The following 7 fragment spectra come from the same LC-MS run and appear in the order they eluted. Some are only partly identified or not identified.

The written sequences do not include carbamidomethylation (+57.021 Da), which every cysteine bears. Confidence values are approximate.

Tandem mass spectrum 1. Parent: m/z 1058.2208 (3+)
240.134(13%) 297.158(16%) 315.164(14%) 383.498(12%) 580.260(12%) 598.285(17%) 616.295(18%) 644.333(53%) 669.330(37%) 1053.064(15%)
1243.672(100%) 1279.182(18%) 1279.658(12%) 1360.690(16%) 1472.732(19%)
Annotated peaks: y11 = 1243.67; b8-H2O = 669.33; y26(2+) = 1279.18; b7 = 616.30; b7-H2O = 598.29; y20(2+) = 1053.06; internal ATAA = 315.16; internal AAP = 240.13
Candidate: AAETATAAPAAAAPAPAPLEVSPLRGTTQPMSR
Estimated probability: 0.60
Other candidates: anything else, 0.40

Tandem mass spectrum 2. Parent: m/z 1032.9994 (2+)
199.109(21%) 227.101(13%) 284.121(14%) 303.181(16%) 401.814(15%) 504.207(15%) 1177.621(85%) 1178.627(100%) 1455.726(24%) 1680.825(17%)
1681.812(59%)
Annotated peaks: y11 13C = 1178.63; y11 = 1177.62; y16 = 1680.83; y3 = 303.18; internal PEGGY = 504.21; b3 = 284.12
Candidate: GEPTPEGGYPGEYITTLAGR
Estimated probability: 0.60
Other candidates: anything else, 0.40

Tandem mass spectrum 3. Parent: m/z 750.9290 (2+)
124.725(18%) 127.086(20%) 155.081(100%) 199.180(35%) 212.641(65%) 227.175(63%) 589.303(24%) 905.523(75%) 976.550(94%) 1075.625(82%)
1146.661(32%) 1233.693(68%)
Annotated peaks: b2 = 155.08; y9 = 976.55; y10 = 1075.63; y8 = 905.52; y12 = 1233.69; y11 = 1146.66; a2 = 127.09
Candidate: GPLSAVAYQLVGGLR
Estimated probability: 0.90
Explained intensity: 70%
Cleavages seen: 6 of 14
Source protein: IMP dehydrogenase (guaB, A0ACD4B9H0)
Order taken from the database: G1-P2, Y8-R15

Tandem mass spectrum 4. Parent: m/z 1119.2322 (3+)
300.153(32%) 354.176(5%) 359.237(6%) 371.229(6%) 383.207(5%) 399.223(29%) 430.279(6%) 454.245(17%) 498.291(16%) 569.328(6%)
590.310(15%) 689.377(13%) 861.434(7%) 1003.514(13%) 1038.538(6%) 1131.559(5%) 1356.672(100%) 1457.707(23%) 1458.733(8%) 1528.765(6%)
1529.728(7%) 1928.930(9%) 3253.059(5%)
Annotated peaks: y12 = 1356.67; b3 = 300.15; b4 = 399.22; y13 = 1457.71; internal PVWA = 454.25; b5 = 498.29; y5 = 590.31; y6 = 689.38; y9 = 1003.51; y19 = 1928.93; b8 = 861.43; y14 = 1528.77; b6 = 569.33; a4 = 371.23; y3 = 359.24; y4 = 430.28; y10 = 1131.56; internal PQQ = 354.18; internal PVW = 383.21
Candidate: ADIVVAYEPVWAIGSGQAATPQQAQDVCAALR
Estimated probability: 0.90
Explained intensity: 93%
Cleavages seen: 15 of 31
Source protein: Triosephosphate isomerase (tpiA, A0AAJ5VDT3)
Order taken from the database: A1-I3, Y7-E8, P9-I13, G14-A18, P21-Q22, A24-D26, A30-R32

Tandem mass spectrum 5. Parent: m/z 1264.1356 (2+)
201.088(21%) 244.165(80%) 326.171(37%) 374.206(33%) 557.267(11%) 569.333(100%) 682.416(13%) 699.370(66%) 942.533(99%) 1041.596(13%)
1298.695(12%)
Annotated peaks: y5 = 569.33; y8 = 942.53; y2 = 244.17; internal PYLPID = 699.37; internal PID = 326.17; internal PYL = 374.21; b2 = 201.09; y6 = 682.42; y9 = 1041.60; y11 = 1298.70; b6 = 557.27
Candidate: AEAEGVTVDDIEWAVPYLPIDPK
Estimated probability: 0.90
Explained intensity: 100%
Cleavages seen: 8 of 22
Source protein: 2-isopropylmalate synthase (leuA, A0AAJ5VDW3)
Order taken from the database: A1-E2, A3-V6, T7-E12, W13-A14, P16-Y17, P19-D21, P22-K23

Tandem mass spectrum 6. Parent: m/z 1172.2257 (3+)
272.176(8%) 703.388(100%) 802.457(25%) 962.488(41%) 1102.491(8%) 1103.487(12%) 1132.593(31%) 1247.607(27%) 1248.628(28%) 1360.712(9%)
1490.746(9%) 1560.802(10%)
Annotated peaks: y7 = 703.39; y9 = 962.49; y11 = 1132.59; y24-H2O(2+) = 1248.63; y12 = 1247.61; y8 = 802.46; y15 = 1560.80; y13 = 1360.71; a2 = 272.18; b9 = 1102.49
Candidate: WIPSDLCETPEGAQEQLAELDGICVPGGFGIR
Estimated probability: 0.90
Explained intensity: 93%
Cleavages seen: 8 of 31
Order taken from the database: W1-T9, P10-L17, A18-E19, G22-I23, P26-R32

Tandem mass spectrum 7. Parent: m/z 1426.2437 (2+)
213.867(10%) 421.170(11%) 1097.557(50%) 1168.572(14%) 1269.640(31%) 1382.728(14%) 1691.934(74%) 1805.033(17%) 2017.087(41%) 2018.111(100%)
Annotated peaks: y15 = 1691.93; y9 = 1097.56; y18 = 2017.09; y11 = 1269.64; y16 = 1805.03; y12 = 1382.73; internal ADAY = 421.17
Candidate: IADAYAETPDLPVLLTAPYFTEAITR
Estimated probability: 0.60
Other candidates: anything else, 0.40

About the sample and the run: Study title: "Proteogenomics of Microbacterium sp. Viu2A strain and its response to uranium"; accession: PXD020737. Derived from Microbacterium sp. Shotgun proteomics of the bacterium Microbacterium sp. Viu2A exposed to 10 µM uranyl nitrate versus an unexposed control. Cells were sampled 30 min, 4 h and 24 h after exposure, and proteins were identified against a database derived from the strain's complete genome. Proteins separated briefly by SDS-PAGE, excised as polyacrylamide bands, trypsin-digested; peptides analysed by nanoLC-MS/MS on a Q Exactive HF with a 180-min gradient. The digesting enzyme was trypsin. Source instrument: Q Exactive HF.